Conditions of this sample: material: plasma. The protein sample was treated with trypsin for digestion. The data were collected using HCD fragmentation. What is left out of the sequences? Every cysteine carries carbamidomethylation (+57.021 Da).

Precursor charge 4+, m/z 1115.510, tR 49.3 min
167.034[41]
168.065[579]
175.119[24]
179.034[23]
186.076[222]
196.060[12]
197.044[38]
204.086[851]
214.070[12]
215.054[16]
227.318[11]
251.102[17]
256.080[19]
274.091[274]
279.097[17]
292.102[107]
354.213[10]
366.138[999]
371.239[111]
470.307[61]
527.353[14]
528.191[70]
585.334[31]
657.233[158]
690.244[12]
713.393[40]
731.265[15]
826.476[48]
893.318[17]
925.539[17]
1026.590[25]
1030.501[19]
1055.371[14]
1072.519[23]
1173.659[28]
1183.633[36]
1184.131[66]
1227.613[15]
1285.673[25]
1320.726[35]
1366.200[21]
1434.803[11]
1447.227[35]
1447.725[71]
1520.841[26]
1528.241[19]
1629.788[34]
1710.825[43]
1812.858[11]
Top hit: VSNQTLSLFFTVLQDVPVR carrying about 2296 Da of N-glycan of unsettled composition, fairly confident, 90%
Neutral mass: 4458.011 Da
Peak annotations: ox HexNAc-2H2O (168.07) | y_1+ (175.12) | ox HexNAc-H2O (186.08) | ox HexNAc (204.09) | y_3-NH3+ (354.21) | ox HexHexNAc (366.14) | y_3+ (371.24) | y_4+ (470.31) | ox Hex2HexNAc (528.19) | y_5+ (585.33) | y_6+ (713.39) | y_7+ (826.48) | y_8+ (925.54) | y_9+ (1026.59) | y_10+ (1173.66) | Y1++ (1183.63) | Y1++ iso1 (1184.13) | y_11+ (1320.73) | Y3++ (1366.20) | Y4++ (1447.23) | Y4++ iso1 (1447.73) | y_13+ (1520.84) | Y5++ (1528.24)